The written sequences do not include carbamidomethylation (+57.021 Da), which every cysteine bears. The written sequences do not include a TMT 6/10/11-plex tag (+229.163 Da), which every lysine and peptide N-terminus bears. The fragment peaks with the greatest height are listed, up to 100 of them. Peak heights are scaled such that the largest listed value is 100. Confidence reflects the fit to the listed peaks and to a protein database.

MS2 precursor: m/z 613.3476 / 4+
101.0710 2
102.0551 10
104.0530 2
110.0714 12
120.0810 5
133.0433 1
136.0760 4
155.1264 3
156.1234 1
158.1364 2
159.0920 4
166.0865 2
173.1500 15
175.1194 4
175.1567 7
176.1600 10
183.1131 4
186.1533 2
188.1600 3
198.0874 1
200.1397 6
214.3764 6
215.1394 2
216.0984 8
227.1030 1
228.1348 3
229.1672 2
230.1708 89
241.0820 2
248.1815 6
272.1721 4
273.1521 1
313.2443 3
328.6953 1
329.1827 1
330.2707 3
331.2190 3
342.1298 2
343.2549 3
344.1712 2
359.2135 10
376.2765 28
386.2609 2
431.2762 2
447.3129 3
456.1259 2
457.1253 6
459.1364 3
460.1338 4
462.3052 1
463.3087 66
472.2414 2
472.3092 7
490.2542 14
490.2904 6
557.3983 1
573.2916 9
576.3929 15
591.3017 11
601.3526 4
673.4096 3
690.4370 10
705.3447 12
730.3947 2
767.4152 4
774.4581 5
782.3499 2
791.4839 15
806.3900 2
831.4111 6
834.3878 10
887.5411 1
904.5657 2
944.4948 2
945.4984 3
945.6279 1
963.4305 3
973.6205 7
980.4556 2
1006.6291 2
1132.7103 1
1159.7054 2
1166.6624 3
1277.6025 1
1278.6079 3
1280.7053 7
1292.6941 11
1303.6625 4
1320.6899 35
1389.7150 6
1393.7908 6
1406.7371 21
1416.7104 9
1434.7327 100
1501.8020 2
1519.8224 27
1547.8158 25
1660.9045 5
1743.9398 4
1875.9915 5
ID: IM[+15.9949]PEDIIINCSKDAK (0.90)
Modified residues: oxidation on M2; Chemical formula: C98[13C]12H187N22[15N]3O32S2; Calculated monoisotopic mass: 2449.3529 Da; Precursor mass error: +3.4 ppm; Intensity explained: 21%; Protein: DNA topoisomerase 1 (TOP1, P11387); Protein positions: 377-391; Taxon: Homo sapiens; Order not shown by the fragments: P3-D5, S11-D13
What each peak is: whole tag (230.1708), y1 (376.2765), imm(E) (102.0551), y7 (1280.7053), b2 (490.2904), y8 (1393.7908), b5 (831.4111), b5-CH4SO (767.4152), y2 (447.3129), b1 (343.2549), y6 (1166.6624), y5 (1006.6291), imm(M) (104.0530), b6 (944.4948), imm(C(cam)) (133.0433)

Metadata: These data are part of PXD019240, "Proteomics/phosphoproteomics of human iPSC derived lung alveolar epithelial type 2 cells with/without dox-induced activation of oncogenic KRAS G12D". Sample from Homo sapiens. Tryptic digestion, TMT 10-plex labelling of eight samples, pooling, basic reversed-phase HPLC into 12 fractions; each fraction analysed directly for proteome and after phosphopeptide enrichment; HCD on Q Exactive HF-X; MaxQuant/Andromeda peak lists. Sample details: strain: iPSC line with NKX2-1 GFP and SFTPC tdTomato reporters; material: iPSC-derived alveolar epithelial type 2 cells; genotype: doxycycline-inducible KRAS G12D in AAVS1; extract: whole proteome; tmt mix: doxycycline vs vehicle. Proteins were cut into peptides with trypsin. Instrument = Q Exactive HF-X. The software merged each recognised isotope cluster into one peak at charge 1.